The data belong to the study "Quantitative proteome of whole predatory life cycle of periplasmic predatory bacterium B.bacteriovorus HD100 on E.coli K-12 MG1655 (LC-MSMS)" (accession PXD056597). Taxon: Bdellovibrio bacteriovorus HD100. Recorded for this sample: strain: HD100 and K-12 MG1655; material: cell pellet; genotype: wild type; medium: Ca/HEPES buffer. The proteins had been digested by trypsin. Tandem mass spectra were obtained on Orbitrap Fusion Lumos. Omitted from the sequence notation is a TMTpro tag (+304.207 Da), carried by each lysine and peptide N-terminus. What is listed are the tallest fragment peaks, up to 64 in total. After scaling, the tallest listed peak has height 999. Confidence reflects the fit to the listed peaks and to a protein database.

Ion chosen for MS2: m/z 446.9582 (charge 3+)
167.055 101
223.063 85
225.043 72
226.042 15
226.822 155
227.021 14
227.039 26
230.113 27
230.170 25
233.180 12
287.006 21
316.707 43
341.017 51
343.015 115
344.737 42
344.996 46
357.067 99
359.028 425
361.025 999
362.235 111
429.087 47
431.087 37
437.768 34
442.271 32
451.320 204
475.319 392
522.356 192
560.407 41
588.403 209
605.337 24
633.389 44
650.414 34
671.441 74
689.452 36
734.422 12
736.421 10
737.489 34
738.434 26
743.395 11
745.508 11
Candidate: GLLTQAK (high, 99%)
Modifications: only the fixed ones | Mass error: -0.0 ppm | Cleavages seen: 6 of 6 | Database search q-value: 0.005 | Neutral mass: 1337.853 Da | Order not shown by the fragments: none
Fragment annotation: 362.235: b1; 451.320: y1; 475.319: b2; 522.356: y2; 560.407: a3; 588.403: b3; 633.389: y3-NH3; 650.414: y3; 671.441: b4-H2O; 689.452: b4